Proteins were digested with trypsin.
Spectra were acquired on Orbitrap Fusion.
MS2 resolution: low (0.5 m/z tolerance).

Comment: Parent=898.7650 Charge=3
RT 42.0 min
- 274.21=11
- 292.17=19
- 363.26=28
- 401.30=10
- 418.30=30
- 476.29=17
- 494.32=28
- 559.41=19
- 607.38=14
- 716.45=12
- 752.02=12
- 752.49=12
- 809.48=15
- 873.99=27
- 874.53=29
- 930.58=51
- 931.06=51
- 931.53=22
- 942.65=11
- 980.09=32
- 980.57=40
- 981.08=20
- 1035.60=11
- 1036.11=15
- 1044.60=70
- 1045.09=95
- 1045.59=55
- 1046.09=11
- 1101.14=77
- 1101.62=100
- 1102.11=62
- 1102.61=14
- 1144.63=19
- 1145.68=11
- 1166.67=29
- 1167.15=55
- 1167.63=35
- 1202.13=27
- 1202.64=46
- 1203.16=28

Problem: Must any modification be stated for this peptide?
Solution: Yes. To report: oxidation on M3.

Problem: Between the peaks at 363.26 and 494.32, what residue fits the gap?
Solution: The peaks are 131.06 apart, matching methionine (M) with residue mass 131.04.

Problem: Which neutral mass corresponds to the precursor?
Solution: In daltons, 2693.273, from (m/z − 1.00728) × 3.

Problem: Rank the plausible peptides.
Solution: {"GSM(ox)AMIEVLEDASSLSDVQRPSNNK": "98%"}

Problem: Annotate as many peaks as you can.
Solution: 1101.14 -> y(20)++, 1044.60 -> y(19)++, 930.58 -> y(17)++, 980.09 -> y(18)++, 1166.67 -> y(21)++, 363.26 -> b(4), 494.32 -> b(5), 873.99 -> y(16)++, 1202.13 -> y(22)++, 292.17 -> b(3), 559.41 -> y(5), 1144.63 -> y(10), 476.29 -> b(5)-H2O, 809.48 -> y(15)++, 607.38 -> b(6), 752.02 -> y(14)++, 716.45 -> y(13)++, 942.65 -> y(8), 1035.60 -> y(19)-H2O++, 274.21 -> b(3)-H2O, 1145.68 -> y(10) 13C